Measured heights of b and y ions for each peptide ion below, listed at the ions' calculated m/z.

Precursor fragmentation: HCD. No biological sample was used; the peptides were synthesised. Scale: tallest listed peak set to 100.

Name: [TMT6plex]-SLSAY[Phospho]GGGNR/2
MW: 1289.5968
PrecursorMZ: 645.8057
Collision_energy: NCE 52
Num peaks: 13
175.119 98 y1
289.162 16 y2
317.202 100 b1
346.183 11 y3
352.132 4 y6^2
403.205 11 y4
430.286 47 b2
460.226 18 y5
517.318 75 b3
588.355 67 b4
703.256 3 y6
831.385 5 b5
861.325 4 y8

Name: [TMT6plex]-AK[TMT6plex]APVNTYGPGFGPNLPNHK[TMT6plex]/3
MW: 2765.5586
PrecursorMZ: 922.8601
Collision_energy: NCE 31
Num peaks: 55
257.171 2 y2^2
301.207 2 b1
362.719 13 y4^2
365.255 5 b3^2
376.276 20 y1
413.781 1 b4^2
419.261 6 y5^2
463.315 7 b5^2
513.335 13 y2
520.337 14 b6^2
524.809 24 y7^2
553.319 35 y8^2
570.861 32 b7^2
626.854 10 y9^2
627.378 9 y3
652.392 41 b8^2
655.364 5 y10^2
658.465 7 b2
680.903 61 b9^2
703.891 68 y11^2
724.430 100 y4
729.502 16 b3
732.401 47 y12^2
757.940 35 b11^2
813.933 9 y13^2
831.474 40 b12^2
837.514 11 y5
859.985 41 b13^2
864.457 5 y14^2
908.512 4 b14^2
921.478 2 y15^2
925.624 7 b5
951.557 6 y6
965.533 24 b15^2
1019.539 3 y17^2
1022.075 37 b16^2
1039.666 11 b6
1048.610 30 y7
1055.058 2 y18^2
1105.632 46 y8
1127.623 2 b18^2
1140.714 13 b7
1196.152 4 b19^2
1233.687 3 y19^2
1252.700 7 y9
1303.777 28 b8
1309.721 8 y10
1360.799 37 b9
1406.774 16 y11
1463.796 15 y12
1514.873 3 b11
1626.859 3 y13
1661.942 6 b12
1718.963 5 b13
1727.907 1 y14

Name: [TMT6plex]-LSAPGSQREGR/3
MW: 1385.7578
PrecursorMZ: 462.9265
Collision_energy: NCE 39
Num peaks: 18
175.119 33 y1
232.140 47 y2
259.146 3 y4^2
323.175 7 y5^2
343.254 17 b1
361.183 20 y3
430.286 47 b2
443.728 33 y8^2
479.247 13 y9^2
501.323 100 b3
513.798 13 b8^2
522.763 40 y10^2
578.320 13 b9^2
606.830 20 b10^2
655.398 20 b5
742.430 10 b6
886.449 10 y8
1044.518 3 y10

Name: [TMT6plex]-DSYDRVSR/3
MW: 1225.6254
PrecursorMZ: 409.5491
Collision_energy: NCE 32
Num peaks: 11
175.119 91 y1
259.164 89 y4^2
262.151 27 y2
345.197 46 b1
361.219 44 y3
432.229 54 b2
433.714 31 b5^2
441.725 100 y7^2
526.764 17 b7^2
595.292 25 b3
710.319 43 b4

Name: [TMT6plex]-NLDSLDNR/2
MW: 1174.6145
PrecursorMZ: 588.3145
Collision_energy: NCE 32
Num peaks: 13
175.119 11 y1
289.162 100 y2
344.213 9 b1
404.189 1 y3
457.297 5 b2
572.324 33 b3
604.305 23 y5
659.356 9 b4
719.332 3 y6
772.440 7 b5
832.416 3 y7
887.467 78 b6
1001.510 6 b7

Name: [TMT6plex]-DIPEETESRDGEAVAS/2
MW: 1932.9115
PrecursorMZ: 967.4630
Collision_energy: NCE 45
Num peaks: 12
177.087 1 y2
345.197 100 b1
458.281 18 b2
555.334 1 b3
684.377 5 b4
804.385 2 y8
813.419 5 b5
891.417 5 y9
914.467 1 b6
1043.509 2 b7
1121.507 1 y11
1476.645 1 y14

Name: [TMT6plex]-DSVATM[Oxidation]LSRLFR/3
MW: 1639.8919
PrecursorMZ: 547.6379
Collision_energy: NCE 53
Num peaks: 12
175.119 61 y1
296.190 11 y4^2
322.187 21 y2
339.706 5 y5^2
345.197 49 b1
396.248 5 y6^2
432.229 100 b2
435.271 24 y3
531.298 72 b3
602.335 38 b4
678.405 2 y5
703.382 9 b5

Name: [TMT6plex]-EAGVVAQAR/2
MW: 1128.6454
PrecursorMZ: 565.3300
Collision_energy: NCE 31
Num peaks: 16
175.119 75 y1
246.156 7 y2
359.213 39 b1
374.215 6 y3
430.250 16 b2
445.252 6 y4
487.271 15 b3
544.320 25 y5
586.340 81 b4
643.389 6 y6
685.408 100 b5
700.410 37 y7
756.445 67 b6
771.447 99 y8
884.504 52 b7
955.541 46 b8

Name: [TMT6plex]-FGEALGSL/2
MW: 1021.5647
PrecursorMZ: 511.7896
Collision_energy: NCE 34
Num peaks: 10
132.102 21 y1
219.134 23 y2
276.155 3 y3
377.239 5 b1
434.260 4 b2
563.303 37 b3
634.340 100 b4
747.424 35 b5
804.445 36 b6
891.477 9 b7